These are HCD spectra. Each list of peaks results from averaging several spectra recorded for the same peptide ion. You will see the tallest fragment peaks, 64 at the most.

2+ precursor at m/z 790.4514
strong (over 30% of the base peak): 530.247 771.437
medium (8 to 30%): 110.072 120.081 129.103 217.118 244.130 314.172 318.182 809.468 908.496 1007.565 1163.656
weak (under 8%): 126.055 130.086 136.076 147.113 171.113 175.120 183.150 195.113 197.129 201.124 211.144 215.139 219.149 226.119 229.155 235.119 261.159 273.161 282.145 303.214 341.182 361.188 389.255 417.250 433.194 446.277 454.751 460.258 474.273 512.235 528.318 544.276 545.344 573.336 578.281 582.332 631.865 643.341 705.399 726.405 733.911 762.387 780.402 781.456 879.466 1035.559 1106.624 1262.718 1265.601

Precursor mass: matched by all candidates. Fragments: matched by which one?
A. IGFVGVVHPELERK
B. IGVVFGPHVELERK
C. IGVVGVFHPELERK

IGFVGVVHPELERK, candidate A.

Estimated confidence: confident
What each peak is:
147.113  y1
303.214  y2
545.344  y4
771.437  y6
908.496  y7
454.751  y7^2
1007.565  y8
1106.624  y9
1163.656  y10
582.332  y10^2
1262.718  y11
631.865  y11^2
705.399  y12^2
733.911  y13^2
171.113  b2
318.182  b3
417.250  b4
474.273  b5
573.336  b6
809.468  b8
1035.559  b10
129.103  y1-18
130.086  y1-17
528.318  y4-17
389.255  a4
446.277  a5
235.119  internal HP
361.188  internal GFVG
110.072  imm H
120.081  imm F